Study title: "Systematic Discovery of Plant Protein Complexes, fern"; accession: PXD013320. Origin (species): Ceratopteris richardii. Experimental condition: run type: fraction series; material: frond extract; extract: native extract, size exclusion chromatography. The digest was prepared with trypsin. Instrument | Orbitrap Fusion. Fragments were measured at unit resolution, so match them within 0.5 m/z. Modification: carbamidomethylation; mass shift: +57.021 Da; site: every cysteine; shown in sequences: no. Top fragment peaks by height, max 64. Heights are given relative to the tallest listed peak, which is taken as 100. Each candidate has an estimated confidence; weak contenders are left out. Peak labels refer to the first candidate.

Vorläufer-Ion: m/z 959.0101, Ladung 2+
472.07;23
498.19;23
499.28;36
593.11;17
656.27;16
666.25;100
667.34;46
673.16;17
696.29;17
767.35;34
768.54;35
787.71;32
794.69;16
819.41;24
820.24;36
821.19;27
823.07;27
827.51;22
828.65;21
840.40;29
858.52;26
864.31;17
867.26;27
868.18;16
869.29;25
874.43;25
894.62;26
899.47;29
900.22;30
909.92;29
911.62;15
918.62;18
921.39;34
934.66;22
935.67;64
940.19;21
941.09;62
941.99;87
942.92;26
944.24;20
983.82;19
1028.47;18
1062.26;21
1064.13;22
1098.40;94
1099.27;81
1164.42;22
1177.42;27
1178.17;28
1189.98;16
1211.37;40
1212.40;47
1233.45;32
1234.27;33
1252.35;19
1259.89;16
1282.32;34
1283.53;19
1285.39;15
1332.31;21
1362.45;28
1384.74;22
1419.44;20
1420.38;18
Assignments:
498.19,y4
666.25,y6 +PA
767.35,y7 +T
1098.40,y10 +DDT
1211.37,y11 +I
819.41,b7
1419.44,b13
1233.45,b11-H2O
667.34,y6 13C
1099.27,y10 13C
1420.38,b13 13C
Candidate: IAYWTAIDDTTPAPLLR (99%)
Formula: C89H137N21O26 | Bond coverage: 5 of 16 | Source protein: Plant heme peroxidase family profile domain-containing protein (KP509_38G029000, A0A8T2Q3F7) | Protein positions: 133-149 | Protein's organism: Ceratopteris richardii | Residues the ladder does not order: I1-A6, D8-T10, P12-A13, P14-R17